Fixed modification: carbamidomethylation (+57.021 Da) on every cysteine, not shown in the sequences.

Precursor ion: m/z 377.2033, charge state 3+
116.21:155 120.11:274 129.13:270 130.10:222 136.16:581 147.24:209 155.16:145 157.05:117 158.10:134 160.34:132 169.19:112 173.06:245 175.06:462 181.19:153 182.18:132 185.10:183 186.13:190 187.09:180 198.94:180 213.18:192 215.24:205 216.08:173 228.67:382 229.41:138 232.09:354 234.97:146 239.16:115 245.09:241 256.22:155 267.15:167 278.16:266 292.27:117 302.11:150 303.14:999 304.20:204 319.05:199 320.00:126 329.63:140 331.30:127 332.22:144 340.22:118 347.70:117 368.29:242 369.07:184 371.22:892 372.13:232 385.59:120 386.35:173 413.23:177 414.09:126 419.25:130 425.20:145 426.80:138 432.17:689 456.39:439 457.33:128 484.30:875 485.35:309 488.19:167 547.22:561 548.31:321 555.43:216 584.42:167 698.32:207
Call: VRDLVDEAGR (very strong)
Chemical formula: C46H80N16O17 | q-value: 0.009 | Protein: Regulatory protein PhyR (phyR, A0A1S1P885) | Protein positions: 121-130 | Residues whose order the peaks leave open: V1-R2
Fragment matches:
* 157.05 = y1-H2O
* 158.10 = y1-NH3
* 175.06 = y1
* 186.13 = b3 2+
* 232.09 = y2
* 239.16 = b2-NH3
* 256.22 = b2
* 292.27 = b5 2+
* 303.14 = y3
* 432.17 = y4
* 484.30 = b4
* 485.35 = b4 isotope
* 547.22 = y5
* 698.32 = b6

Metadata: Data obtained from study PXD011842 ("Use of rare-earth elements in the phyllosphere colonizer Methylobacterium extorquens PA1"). The sample was obtained from Methylorubrum extorquens PA1. Experimental condition: strain: PA1; material: bacterial cells; setting: in planta (Arabidopsis thaliana phyllosphere). Digest: trypsin. Measured on Orbitrap Fusion (HCD). Fragment masses are of low resolution, good to about 0.5 m/z.